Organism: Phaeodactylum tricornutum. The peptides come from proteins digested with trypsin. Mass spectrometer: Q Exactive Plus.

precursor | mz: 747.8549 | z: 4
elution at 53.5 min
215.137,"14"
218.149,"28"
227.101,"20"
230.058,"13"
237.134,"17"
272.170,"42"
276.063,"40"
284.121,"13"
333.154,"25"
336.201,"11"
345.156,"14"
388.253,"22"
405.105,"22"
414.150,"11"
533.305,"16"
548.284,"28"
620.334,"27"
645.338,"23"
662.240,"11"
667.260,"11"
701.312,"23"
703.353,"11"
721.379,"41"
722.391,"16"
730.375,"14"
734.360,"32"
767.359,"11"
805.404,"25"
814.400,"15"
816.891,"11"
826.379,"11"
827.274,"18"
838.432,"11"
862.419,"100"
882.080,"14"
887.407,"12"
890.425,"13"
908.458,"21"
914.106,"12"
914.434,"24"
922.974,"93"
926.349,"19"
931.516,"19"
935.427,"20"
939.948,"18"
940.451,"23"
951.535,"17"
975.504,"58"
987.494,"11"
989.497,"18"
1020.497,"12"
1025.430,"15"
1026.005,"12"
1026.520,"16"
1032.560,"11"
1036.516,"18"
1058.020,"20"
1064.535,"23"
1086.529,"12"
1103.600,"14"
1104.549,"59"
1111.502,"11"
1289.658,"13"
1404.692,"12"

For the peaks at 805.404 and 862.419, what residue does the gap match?
The gap equals 57.015 and corresponds to glycine (G), which has a residue mass of 57.021.

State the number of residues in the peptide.
Residue count: 27.

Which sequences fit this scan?
ALC(cam)DEGEVHVVM(ox)VEDGKELGAWC(cam)GLAK, probability 99%

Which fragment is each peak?
ion	m/z
y2+	218.15
int VHV	336.20
b3+	345.16
y4+	388.25
int C(cam)DE	405.11
y5+	548.28
y12++	645.34
y6+	734.36
y14++	767.36
y7+	805.40
y15++	816.89
y8+	862.42
y24+++	882.08
y16++	890.43
y25+++	935.43
y17++	939.95
y17++ iso1	940.45
y9+	975.50
y18++	989.50
y19++	1058.02
y10-H2O+	1086.53
y10+	1104.55
y12+	1289.66
y13+	1404.69

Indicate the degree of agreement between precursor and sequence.
Against the calculated m/z of 747.8530, the error is +2.6 ppm.